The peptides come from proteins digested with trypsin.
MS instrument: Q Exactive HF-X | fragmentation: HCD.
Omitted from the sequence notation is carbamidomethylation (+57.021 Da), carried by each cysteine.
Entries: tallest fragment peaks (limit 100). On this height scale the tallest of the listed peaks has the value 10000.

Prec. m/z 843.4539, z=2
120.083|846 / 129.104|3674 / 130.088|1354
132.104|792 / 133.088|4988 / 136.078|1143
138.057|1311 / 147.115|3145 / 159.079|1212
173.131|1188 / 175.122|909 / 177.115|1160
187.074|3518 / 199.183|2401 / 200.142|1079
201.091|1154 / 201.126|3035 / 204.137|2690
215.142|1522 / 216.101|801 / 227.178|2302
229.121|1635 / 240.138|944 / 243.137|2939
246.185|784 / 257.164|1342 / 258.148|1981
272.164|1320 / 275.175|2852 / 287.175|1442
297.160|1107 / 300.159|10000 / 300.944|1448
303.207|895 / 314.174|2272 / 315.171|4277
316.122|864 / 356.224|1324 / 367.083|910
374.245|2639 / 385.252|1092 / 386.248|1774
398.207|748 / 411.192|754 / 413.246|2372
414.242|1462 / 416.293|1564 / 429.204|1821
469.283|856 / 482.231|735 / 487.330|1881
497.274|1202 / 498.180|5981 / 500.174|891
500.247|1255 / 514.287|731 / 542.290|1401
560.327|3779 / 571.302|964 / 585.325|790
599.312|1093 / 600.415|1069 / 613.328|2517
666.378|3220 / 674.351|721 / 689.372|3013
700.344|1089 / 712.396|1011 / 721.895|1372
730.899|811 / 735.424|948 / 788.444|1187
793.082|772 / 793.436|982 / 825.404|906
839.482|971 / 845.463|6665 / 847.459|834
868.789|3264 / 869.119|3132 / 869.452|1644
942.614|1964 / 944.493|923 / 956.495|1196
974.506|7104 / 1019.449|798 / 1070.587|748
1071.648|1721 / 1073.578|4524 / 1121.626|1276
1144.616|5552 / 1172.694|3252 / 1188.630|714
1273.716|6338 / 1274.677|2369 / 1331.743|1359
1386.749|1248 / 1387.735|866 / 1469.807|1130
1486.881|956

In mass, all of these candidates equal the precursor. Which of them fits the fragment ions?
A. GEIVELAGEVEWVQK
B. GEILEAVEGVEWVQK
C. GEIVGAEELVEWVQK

Best fit: B
How many b and y ions does each candidate match? 11 for A, 17 for B and 9 for C.

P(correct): 0.99
Fragment assignments:
129.104	y1-H2O
130.088	y1-NH3
147.115	y1
159.079	a2
187.074	b2
257.164	y2-H2O
258.148	y2-NH3
272.164	a3
275.175	y2
300.159	b3
314.174	internal LEA
356.224	internal EIL
374.245	y3
385.252	a4
413.246	b4
429.204	internal EAVE
542.290	b5
560.327	y4
613.328	b6
689.372	y5
712.396	b7
788.444	y6
845.463	y7
956.495	y8-H2O
974.506	y8
1073.578	y9
1144.616	y10
1386.749	y12